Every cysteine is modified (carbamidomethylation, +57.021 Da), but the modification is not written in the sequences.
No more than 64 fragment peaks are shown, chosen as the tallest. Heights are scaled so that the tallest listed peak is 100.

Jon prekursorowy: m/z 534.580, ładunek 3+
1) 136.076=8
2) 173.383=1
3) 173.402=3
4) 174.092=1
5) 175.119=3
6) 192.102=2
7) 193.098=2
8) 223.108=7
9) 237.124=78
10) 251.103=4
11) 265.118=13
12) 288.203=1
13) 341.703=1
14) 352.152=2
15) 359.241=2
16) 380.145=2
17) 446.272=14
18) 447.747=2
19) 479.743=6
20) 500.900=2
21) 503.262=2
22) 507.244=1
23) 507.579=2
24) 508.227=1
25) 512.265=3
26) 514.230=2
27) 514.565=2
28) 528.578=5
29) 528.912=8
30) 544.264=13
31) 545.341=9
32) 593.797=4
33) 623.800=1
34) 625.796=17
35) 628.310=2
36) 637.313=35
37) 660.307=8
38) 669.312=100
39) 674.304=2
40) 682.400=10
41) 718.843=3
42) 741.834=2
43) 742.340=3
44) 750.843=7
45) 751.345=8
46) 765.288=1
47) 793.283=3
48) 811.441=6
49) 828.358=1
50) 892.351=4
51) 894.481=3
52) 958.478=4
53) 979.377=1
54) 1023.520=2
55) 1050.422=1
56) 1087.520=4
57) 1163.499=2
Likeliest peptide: TYSYEM[+15.9949]EHVSAIR, probability 0.99
Mods: oxidation on M6; Theoretical neutral mass: 1600.7192 Da; Explained intensity: 91%; Bonds covered: 12 of 12; Taxon: Ferrimicrobium acidiphilum; Precursor neutral mass: 1600.718 Da; Order not fixed by the main ion series: none
Annotated peaks: [(669.312, "y11^2+"), (237.124, "a2"), (637.313, "y11-CH4SO^2+"), (625.796, "y10^2+"), (446.272, "y4"), (265.118, "b2"), (544.264, "y9^2+"), (682.400, "y6"), (545.341, "y5"), (528.912, "p-H2O^3+ 13C"), (136.076, "Y immonium"), (660.307, "y11-H2O^2+"), (751.345, "y12^2+ 13C"), (750.843, "y12^2+"), (223.108, "int YS-CO"), (811.441, "y7"), (479.743, "y8^2+"), (528.578, "p-H2O^3+"), (593.797, "y10-CH4SO^2+"), (1087.520, "y9"), (958.478, "y8"), (251.103, "int YS"), (894.481, "y8-CH4SO"), (175.119, "y1"), (512.265, "y9-CH4SO^2+"), (718.843, "y12-CH4SO^2+"), (742.340, "y12-H2O^2+ 13C"), (1023.520, "y9-CH4SO"), (359.241, "y3"), (380.145, "int SYE"), (741.834, "y12-H2O^2+"), (352.152, "b3"), (447.747, "y8-CH4SO^2+"), (500.900, "y12^3+"), (341.703, "y6^2+"), (288.203, "y2")]

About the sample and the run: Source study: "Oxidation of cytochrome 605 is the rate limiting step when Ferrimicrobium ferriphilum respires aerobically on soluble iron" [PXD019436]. The sample material stems from Ferrimicrobium acidiphilum DSM 19497. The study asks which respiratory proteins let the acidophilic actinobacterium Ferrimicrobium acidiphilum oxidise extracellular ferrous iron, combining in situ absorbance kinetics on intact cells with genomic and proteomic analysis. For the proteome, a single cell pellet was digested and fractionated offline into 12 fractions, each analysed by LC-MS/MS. The peptides result from digestion with trypsin. Acquired on Orbitrap Fusion with HCD.